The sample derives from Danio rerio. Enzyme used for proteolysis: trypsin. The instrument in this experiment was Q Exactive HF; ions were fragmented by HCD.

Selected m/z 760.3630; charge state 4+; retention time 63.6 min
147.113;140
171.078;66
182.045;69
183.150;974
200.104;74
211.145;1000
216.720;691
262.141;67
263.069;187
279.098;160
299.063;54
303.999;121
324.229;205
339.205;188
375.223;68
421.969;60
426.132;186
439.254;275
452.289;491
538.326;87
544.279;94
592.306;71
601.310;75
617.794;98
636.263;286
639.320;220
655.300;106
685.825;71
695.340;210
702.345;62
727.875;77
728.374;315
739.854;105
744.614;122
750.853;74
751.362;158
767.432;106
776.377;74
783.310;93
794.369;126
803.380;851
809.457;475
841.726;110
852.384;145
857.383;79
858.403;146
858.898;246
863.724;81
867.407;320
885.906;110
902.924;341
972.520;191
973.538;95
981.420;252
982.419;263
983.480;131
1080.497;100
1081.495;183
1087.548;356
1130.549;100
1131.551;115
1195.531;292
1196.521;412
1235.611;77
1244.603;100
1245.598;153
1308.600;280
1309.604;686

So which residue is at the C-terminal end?
The residue is lysine (K).

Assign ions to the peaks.
y1 147.113, y6 639.320, y10 1130.549, y13^2 695.340, y15^2 803.380, y16^2 867.407, y17^2 902.924, b2 211.145, b3 324.229, b4 452.289, b7 809.457, b8 972.520, b9 1087.548, y14-H2O^2 750.853, y15-H2O^2 794.369, y16-H2O^2 858.403, y16-NH3^2 858.898, a2 183.150, int(AQ) 200.104, int(DM[Oxidation]) 263.069, int(YD) 279.098, int(PLQ) 339.205, int(YDM[Oxidation]) 426.132, int(PPYYD) 636.263, y10 iso1 1131.551

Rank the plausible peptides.
1) IPLQPPYYDM[Oxidation]AQSESTAFTDKPNSGHK (fairly high)
Probably mixed in: PIIDVENM[Oxidation]TDLDK, 2+, precursor 759.87. Ions: y2 262.141, y3 375.223, b4 439.254, b5 538.326, y8 981.420, y11 1308.600